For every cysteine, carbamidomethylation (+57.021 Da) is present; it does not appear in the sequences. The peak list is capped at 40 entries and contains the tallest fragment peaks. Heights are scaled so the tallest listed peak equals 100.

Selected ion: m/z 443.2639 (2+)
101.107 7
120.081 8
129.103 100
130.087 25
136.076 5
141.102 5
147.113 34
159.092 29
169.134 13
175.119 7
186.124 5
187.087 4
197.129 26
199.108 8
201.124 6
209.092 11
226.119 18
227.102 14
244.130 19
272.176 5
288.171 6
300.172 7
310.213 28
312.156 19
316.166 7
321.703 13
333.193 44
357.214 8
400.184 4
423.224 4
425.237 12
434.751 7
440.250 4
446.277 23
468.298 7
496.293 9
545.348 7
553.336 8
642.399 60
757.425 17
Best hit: KDPVLWK
Confidence: high
Mods: none
Elemental formula: C43H68N10O10
Monoisotopic mass: 884.5120 Da
Intensity explained: 87%
Backbone bonds with an ion: 6 of 6
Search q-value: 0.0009
Observed mass: 884.513 Da
Specificity: one end was not made by the enzyme
Labelled peaks: 147.113: y1+ | 333.193: y2+ | 446.277: y3+ | 545.348: y4+ | 642.399: y5+ | 321.703: y5++ | 757.425: y6+ | 244.130: b2+ | 440.250: b4+ | 553.336: b5+ | 129.103: y1-H2O+ | 130.087: y1-NH3+ | 316.166: y2-NH3+ | 226.119: b2-H2O+ | 227.102: b2-NH3+ | 423.224: b4-NH3+ | 101.107: a1+ | 434.751: precursor-NH3++ | 169.134: int PV-CO | 197.129: int PV | 272.176: int LW-CO | 300.172: int LW | 310.213: int PVL | 312.156: int DPV | 425.237: int DPVL | 496.293: int PVLW | 159.092: W immonium

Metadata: This sample is of Bombyx mori origin. Cryo-milled whole animals lysed in LDS/DTT, short NuPAGE gel run, in-gel trypsin digestion, C18 StageTips; 50 cm C18 nanoLC, Orbitrap Exploris 480, positive mode, top-20 DDA; MaxQuant LFQ. Experimental condition: material: whole animal; time: pupa, day 3 post-pupation; stage: pupa. Protein cleavage by trypsin. Instrument = Orbitrap Exploris 480; fragmentation = HCD.